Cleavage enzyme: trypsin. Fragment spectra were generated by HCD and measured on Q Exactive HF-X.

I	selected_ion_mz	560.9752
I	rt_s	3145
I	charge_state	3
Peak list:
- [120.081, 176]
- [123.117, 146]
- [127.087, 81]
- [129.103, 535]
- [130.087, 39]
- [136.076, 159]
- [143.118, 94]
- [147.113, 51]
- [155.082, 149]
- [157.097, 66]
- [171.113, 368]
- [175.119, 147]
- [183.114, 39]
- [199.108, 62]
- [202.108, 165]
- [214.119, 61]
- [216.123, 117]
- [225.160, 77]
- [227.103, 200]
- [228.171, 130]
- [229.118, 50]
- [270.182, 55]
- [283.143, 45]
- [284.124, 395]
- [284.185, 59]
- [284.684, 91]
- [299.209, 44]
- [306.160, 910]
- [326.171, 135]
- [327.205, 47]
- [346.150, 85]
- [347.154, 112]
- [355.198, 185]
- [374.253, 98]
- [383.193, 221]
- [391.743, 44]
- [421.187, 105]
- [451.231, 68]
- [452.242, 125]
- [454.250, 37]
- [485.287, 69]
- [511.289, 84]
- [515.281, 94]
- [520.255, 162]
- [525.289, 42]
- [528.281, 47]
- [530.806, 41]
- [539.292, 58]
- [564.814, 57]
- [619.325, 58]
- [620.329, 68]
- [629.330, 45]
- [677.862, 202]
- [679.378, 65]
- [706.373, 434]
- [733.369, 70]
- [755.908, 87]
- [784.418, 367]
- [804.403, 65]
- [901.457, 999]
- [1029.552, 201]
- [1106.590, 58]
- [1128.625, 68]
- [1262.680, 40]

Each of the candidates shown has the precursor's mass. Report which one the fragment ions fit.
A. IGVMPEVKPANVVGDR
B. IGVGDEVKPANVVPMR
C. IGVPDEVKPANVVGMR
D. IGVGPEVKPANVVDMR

Best fit: D
The matched b and y ions number 6 for A, 10 for B, 7 for C and 21 for D.

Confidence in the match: 0.99
What each peak is:
| m/z | ion |
|---|---|
| 901.46 | y(8) |
| 306.16 | y(2) |
| 129.10 | internal GV-CO |
| 706.37 | y(13) 2+ |
| 284.12 | internal GPE |
| 171.11 | b(2) |
| 784.42 | y(15) 2+ |
| 383.19 | internal VGPE |
| 677.86 | y(12) 2+ |
| 1029.55 | y(9) |
| 227.10 | internal PE |
| 520.26 | y(4) |
| 155.08 | internal GP |
| 175.12 | y(1) |
| 326.17 | internal PEV |
| 228.17 | internal VK |
| 421.19 | y(3) |
| 515.28 | y(9) 2+ |
| 143.12 | a(2) |
| 755.91 | y(14) 2+ |
| 127.09 | internal GP-CO |
| 733.37 | y(6) |
| 451.23 | y(8) 2+ |
| 1128.63 | y(10) |
| 620.33 | y(11)-H2O 2+ |
| 157.10 | internal GV |
| 804.40 | y(7) |
| 679.38 | b(14)-H2O 2+ |
| 199.11 | internal PE-CO |
| 214.12 | internal NV |
| 619.33 | y(5) |
| 564.81 | y(10) 2+ |
| 270.18 | b(3) |
| 229.12 | internal EV |
| 327.21 | b(4) |
| 283.14 | internal PAN |
| 629.33 | y(11) 2+ |
| 299.21 | a(4) |